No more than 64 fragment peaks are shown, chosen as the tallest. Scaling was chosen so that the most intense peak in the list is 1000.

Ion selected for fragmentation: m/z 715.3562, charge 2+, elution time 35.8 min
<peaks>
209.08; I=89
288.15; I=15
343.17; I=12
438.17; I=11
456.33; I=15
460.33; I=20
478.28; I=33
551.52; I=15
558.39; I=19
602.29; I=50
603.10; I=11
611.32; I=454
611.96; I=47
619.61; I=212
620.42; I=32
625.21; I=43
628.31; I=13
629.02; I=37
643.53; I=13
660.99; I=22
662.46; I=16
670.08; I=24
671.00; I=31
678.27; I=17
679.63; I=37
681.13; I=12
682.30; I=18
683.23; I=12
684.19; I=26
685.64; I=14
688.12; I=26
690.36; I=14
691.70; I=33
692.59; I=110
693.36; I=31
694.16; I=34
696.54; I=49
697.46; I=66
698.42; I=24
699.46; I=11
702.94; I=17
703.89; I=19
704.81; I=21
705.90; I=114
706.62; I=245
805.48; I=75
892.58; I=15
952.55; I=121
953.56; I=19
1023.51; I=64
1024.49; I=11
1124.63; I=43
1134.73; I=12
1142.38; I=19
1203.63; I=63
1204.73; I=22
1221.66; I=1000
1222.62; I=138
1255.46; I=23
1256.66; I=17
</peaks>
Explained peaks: 558.39 is y5; 805.48 is y7; 952.55 is y8; 1023.51 is y9; 1221.66 is y11; 611.32 is y11 2+; 209.08 is b2; 478.28 is b5; 625.21 is b6; 1203.63 is y11-H2O; 671.00 is y12-H2O 2+; 460.33 is b5-H2O; 706.62 is prec-H2O 2+; 953.56 is y8 13C; 1024.49 is y9 13C; 1204.73 is y11-H2O 13C; 1222.62 is y11 13C
Interpretation: AHPTAFSC[Carbamidomethyl]GNVIR
Conf.: very high
Chemical formula: C61H96N20O18S
Calculated monoisotopic mass: 1428.6932 Da
Explained intensity: 64%
Precursor neutral mass: 1428.698 Da

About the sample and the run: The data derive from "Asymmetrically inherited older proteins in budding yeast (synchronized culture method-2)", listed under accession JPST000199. The origin of the sample is Saccharomyces cerevisiae. Sample conditions: run type: fraction series; material: mother cells; time: one synchronized cell cycle from virgin G1 cells; fraction: 24. Protein digestion was performed with trypsin. The mass spectrometer used for acquisition was LTQ Orbitrap. MS2 resolution: low (0.5 m/z tolerance).